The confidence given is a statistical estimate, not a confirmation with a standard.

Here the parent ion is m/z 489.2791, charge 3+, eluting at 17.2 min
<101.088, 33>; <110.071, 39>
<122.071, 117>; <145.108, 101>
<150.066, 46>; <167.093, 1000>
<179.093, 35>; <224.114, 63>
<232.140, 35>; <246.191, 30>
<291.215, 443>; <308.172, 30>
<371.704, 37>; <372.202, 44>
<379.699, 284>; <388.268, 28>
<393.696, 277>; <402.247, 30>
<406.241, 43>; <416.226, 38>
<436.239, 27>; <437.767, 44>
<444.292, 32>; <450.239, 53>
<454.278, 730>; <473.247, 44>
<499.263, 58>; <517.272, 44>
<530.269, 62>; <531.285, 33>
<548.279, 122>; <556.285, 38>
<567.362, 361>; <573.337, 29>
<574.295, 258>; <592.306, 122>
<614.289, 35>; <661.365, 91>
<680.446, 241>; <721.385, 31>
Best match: [iTRAQ4plex]-STTTGH[Carbamidomethyl]LIYK[iTRAQ4plex] 75%
Neutral mass: 1464.815 Da
Fragment ions: 110.071 (imm(H)), 145.108 (tag ion), 232.140 (b1), 291.215 (y1), 308.172 (int(H[Carbamidomethyl]L)), 393.696 (b6 2+), 406.241 (a3), 416.226 (b3-H2O), 437.767 (y5 2+), 450.239 (b7 2+), 454.278 (y2), 517.272 (b4-H2O), 567.362 (y3), 574.295 (b5-H2O), 592.306 (b5), 680.446 (y4)

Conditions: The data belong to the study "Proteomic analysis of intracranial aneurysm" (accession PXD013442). Species: Homo sapiens. Sample details: material: brain vessel tissue; groups in itraq mix: control and three intracranial aneurysm subgroups (pooled). Proteins were subjected to digestion with trypsin. Instrument used: LTQ Orbitrap. Fragmentation used: HCD.